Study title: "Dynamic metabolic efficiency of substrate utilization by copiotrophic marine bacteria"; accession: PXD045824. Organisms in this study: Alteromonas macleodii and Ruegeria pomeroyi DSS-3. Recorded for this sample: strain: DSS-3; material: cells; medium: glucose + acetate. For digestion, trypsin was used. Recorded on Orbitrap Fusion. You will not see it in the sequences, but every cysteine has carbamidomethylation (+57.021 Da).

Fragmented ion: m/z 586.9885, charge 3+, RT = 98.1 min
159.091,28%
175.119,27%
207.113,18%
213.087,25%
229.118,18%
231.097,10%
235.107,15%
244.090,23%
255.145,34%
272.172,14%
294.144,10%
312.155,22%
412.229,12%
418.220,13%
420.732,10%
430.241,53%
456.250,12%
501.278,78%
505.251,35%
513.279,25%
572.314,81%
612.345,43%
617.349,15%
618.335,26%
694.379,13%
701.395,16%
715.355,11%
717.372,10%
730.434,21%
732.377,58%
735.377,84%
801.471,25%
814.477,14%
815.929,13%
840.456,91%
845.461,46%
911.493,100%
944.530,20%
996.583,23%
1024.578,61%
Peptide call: RVQEVIDAIYAAGTPR 0.99
Precursor mass error: +0.7 ppm; Intensity explained: 65%; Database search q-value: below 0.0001; Source protein: Oxidoreductase, Gfo/Idh/MocA family (SPO0865, Q5LV37); Residues: 313-328; Organism: Ruegeria pomeroyi; Precursor neutral mass: 1757.944 Da; Order taken from the database: R1-E4, I6-D7, G13-T14
Peak annotations: 175.119 = y1 | 272.172 = y2 | 430.241 = y4 | 501.278 = y5 | 572.314 = y6 | 735.377 = y7 | 513.279 = b4 | 612.345 = b5 | 840.456 = b7 | 420.732 = b7^2+ | 911.493 = b8 | 456.250 = b8^2+ | 1024.578 = b9 | 255.145 = y2-17 | 412.229 = y4-18 | 207.113 = y4-17^2+ | 717.372 = y7-18 | 996.583 = a9 | 229.118 = EV internal | 235.107 = YA internal